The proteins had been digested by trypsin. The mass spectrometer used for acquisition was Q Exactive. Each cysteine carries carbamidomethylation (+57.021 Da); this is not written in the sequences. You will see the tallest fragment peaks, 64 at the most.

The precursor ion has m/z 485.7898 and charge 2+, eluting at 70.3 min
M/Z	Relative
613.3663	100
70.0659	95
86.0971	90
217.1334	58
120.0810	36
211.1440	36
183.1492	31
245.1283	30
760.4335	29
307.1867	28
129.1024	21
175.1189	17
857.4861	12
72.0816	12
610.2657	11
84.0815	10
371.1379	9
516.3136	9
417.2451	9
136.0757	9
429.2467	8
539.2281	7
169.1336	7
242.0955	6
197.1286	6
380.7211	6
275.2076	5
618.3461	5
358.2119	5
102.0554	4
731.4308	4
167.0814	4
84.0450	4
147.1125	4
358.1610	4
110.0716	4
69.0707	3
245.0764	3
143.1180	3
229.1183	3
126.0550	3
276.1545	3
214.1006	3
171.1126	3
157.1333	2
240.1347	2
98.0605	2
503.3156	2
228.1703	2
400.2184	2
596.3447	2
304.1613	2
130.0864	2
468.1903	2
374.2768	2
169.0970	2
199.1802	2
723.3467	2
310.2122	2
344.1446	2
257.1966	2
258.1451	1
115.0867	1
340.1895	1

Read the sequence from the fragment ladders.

Given a precursor m/z of 485.7898 and a charge of 2+, the neutral mass equals 969.565 Da.

Reading the y ions from the C-terminus, with water plus a proton (19.018) as the start:
y1 175.1189: +156.1011 = R
y2 304.1613: +129.0424 = E
y3 417.2451: +113.0838 = L/I
y4 516.3136: +99.0685 = V
y5 613.3663: +97.0527 = P
y6 760.4335: +147.0672 = F
y7 857.4861: +97.0526 = P
MH+ minus the last y ion: 113.09 = L/I

b ions, from the N-terminus, starting at a proton (1.007):
b2 211.1440: +210.1367 = possibly L/I + P
b3 358.2119: +147.0679 = F

The spectrum matches LPFPVLER, whose calculated mass is 969.565 Da. The ladders do not distinguish L from I.

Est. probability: 0.99
Annotation:
ion	m/z
imm(P)	70.0659
imm(V)	72.0816
imm(E-H2O)	84.0450
imm(L/I)	86.0971
imm(E)	102.0554
imm(F)	120.0810
internal-PV-CO	169.1336
y1	175.1189
a2	183.1492
internal-PV	197.1286
b2	211.1440
internal-PF-CO	217.1334
internal-PF	245.1283
y2	304.1613
y5²⁺	307.1867
internal-PVL	310.2122
b3	358.2119
y6²⁺	380.7211
y3-NH3	400.2184
y3	417.2451
y7²⁺	429.2467
y4	516.3136
y5-NH3	596.3447
y5	613.3663
y6	760.4335
y7	857.4861